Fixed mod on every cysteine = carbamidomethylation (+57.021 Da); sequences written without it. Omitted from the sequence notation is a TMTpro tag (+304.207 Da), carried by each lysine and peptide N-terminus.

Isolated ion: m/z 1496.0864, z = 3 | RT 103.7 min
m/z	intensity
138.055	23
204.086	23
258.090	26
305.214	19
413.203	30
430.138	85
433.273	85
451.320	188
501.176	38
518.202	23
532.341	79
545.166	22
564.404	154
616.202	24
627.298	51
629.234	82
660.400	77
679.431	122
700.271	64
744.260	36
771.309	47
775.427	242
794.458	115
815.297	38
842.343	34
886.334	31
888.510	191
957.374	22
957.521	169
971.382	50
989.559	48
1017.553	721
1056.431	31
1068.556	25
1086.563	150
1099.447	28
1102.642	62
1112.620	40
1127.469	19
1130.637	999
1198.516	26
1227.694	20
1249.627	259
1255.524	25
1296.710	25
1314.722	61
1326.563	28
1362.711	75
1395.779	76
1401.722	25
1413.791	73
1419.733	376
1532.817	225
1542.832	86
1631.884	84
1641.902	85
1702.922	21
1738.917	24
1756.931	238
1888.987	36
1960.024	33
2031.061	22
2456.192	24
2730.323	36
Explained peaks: 258.09 -> int PC, 305.21 -> tag ion, 413.20 -> int PSVE, 430.14 -> int DPCG, 433.27 -> b1, 451.32 -> y1, 501.18 -> int PCGDA, 532.34 -> b2, 564.40 -> y2, 627.30 -> int PSVEVD, 629.23 -> int PCGDAQ, 660.40 -> b3, 679.43 -> y3, 775.43 -> b4, 794.46 -> y4, 888.51 -> b5, 957.52 -> y5, 989.56 -> a6, 1017.55 -> b6, 1068.56 -> y6-H2O, 1086.56 -> y6, 1102.64 -> a7, 1112.62 -> b7-H2O, 1130.64 -> b7, 1227.69 -> b8, 1249.63 -> y7, 1296.71 -> b9-H2O, 1314.72 -> b9, 1362.71 -> y8, 1395.78 -> b10-H2O, 1401.72 -> y9-H2O, 1413.79 -> b10, 1419.73 -> y9, 1532.82 -> y10, 1542.83 -> b11, 1631.88 -> y11, 1641.90 -> b12, 1702.92 -> y12, 1738.92 -> b13-H2O, 1756.93 -> b13, 1888.99 -> y14, 1960.02 -> y15, 2031.06 -> y16, 2456.19 -> b20, 2730.32 -> y23
Candidates:
  QVQDLELPSVEVDPCGDAQAAAEGAVLGLYEYDDLK 99%
Formula: C184[13C]14H311N43[15N]4O68S | Monoisotopic mass: 4485.2394 Da | Matched intensity: 91% | Cleavages seen: 28 of 35 | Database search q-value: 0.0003 | Protein: Cytosol aminopeptidase (Lap3, Q68FS4) | Order taken from the database: P14-A20, E23-G24

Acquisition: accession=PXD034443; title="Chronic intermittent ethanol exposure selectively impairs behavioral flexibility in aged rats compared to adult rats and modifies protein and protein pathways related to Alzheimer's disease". The sample derives from Rattus norvegicus. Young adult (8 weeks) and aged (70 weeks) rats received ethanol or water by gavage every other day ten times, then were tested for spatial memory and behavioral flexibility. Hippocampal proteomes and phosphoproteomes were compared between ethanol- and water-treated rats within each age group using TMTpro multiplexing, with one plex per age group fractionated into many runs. The sample: material: hippocampus; time: young adult (8 weeks old at start); tmt mix: ethanol gavage and water gavage rats; fraction: 15. Enzyme used for proteolysis: trypsin. Mass spectrometer: Q Exactive HF.